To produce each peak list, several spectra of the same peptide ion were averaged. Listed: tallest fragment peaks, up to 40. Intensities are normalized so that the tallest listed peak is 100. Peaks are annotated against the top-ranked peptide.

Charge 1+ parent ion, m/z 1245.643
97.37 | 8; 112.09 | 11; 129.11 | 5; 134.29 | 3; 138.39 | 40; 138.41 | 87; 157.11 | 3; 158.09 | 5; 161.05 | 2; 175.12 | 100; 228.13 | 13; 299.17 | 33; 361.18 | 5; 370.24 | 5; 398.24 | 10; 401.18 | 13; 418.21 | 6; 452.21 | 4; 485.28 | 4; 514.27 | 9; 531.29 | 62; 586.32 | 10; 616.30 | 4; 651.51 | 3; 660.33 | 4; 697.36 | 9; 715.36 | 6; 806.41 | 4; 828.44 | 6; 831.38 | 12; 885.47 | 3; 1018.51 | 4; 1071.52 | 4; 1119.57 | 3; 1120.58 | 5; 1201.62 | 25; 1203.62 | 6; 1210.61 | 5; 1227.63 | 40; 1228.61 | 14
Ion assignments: 112.09 -> imm(R-NH3); 129.11 -> imm(R); 157.11 -> y1-H2O; 175.12 -> y1; 228.13 -> b2; 299.17 -> b3; 361.18 -> y3; 370.24 -> a4; 398.24 -> b4; 418.21 -> y4; 485.28 -> b5; 531.29 -> y5; 586.32 -> b6; 660.33 -> y6; 697.36 -> b7-H2O; 715.36 -> b7; 828.44 -> b8; 831.38 -> y8-NH3; 885.47 -> b9; 1018.51 -> y10; 1071.52 -> b11; 1227.63 -> prec-H2O; 1228.61 -> prec-NH3
Best hit: VQAVSTELGGER [high, 99%]
Formula: C51H88N16O20 | Theoretical neutral mass: 1244.6361 Da | Share of listed intensity explained: 62% | Order taken from the database: V1-Q2, G10-E11

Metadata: Derived from Escherichia coli. Fragmentation method: HCD.